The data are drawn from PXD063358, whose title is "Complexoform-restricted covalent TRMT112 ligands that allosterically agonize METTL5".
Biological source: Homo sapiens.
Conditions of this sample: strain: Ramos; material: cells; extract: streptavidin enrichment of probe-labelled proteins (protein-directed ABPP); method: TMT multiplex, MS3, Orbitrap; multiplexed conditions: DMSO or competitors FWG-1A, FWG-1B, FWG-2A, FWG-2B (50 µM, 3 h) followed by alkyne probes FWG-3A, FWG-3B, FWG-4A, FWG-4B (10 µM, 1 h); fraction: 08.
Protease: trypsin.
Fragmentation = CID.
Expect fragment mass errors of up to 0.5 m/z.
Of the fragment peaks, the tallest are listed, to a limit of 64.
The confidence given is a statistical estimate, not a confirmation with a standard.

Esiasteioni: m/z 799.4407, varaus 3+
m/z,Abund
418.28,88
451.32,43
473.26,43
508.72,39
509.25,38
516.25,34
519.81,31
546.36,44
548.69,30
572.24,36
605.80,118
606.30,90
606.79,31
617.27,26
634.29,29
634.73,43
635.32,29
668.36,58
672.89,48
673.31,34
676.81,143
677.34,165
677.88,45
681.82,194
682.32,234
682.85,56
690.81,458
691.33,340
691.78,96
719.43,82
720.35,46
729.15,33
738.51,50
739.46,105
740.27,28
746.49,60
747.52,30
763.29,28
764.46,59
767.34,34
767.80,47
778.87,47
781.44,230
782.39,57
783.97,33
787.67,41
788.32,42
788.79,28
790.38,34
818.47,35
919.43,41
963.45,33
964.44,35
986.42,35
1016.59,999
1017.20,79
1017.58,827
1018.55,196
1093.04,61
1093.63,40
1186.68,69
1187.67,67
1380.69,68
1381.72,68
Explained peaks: {"473.26": "y5", "719.43": "y7", "818.47": "y8", "1016.59": "y10", "508.72": "y10 2+", "1186.68": "y12", "546.36": "b2", "746.49": "b4", "519.81": "b6 2+", "605.80": "b8 2+", "634.29": "b9 2+", "1380.69": "b10", "690.81": "b10 2+", "739.46": "b11 2+", "681.82": "b10-H2O 2+", "720.35": "y7 isotope", "747.52": "b4 isotope", "1381.72": "b10 isotope"}
Best hit: IK(+304.21)AEYEGDGIPTVFVAVAGR
Confidence: 99%
Formula: C103[13C]7H175N25[15N]2O32
Bonds covered: 10 of 19
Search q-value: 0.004
Source protein: Bifunctional phosphoribosylaminoimidazole carboxylase/phosphoribosylaminoimidazole succinocarboxamide synthetase (PAICS, P22234)
Taxon: Homo sapiens
Observed mass: 2395.300 Da
Order taken from the database: I1-K2, A3-E4, Y5-E6, G7-D8, F14-V15, A16-R20